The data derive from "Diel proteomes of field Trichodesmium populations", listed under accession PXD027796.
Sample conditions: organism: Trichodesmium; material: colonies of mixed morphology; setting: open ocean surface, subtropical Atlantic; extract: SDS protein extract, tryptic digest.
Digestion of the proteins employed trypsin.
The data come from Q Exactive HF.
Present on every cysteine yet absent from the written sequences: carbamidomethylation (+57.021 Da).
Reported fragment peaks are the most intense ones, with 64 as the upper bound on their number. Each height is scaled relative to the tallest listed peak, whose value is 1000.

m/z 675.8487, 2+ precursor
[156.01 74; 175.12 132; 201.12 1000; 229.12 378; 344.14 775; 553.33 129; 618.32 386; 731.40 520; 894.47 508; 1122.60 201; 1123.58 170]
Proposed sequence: DIDLYLSNLER 0.99
Explained intensity: 91%
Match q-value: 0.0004
Labelled peaks:
175.12: y1
201.12: a2
229.12: b2
344.14: b3
618.32: y5
731.40: y6
894.47: y7
1122.60: y9